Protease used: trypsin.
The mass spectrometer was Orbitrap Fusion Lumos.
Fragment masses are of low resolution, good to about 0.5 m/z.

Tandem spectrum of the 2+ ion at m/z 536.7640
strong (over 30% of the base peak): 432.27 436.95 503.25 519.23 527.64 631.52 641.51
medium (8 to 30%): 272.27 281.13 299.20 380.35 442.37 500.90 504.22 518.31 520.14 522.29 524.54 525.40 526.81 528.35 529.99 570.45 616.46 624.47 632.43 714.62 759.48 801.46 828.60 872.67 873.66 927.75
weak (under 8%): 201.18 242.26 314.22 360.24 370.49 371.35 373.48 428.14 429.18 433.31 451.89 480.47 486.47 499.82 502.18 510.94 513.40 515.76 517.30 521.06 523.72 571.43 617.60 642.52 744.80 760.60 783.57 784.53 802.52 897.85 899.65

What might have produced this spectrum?
#1 AELQQAC(+57.02)PR - confident

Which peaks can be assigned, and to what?
201.18 is b2+; 272.27 is y2+; 314.22 is b3+; 380.35 is y6++; 432.27 is y3+; 433.31 is y3+ M+1; 436.95 is y7++; 442.37 is b4+; 503.25 is y4+; 527.64 is parent-H2O++; 570.45 is b5+; 571.43 is b5+ M+1; 624.47 is b6-NH3+; 631.52 is y5+; 632.43 is y5+ M+1; 641.51 is b6+; 642.52 is b6+ M+1; 759.48 is y6+; 760.60 is y6+ M+1; 783.57 is b7-H2O+; 801.46 is b7+; 802.52 is b7+ M+1; 872.67 is y7+

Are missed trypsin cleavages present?
None were missed.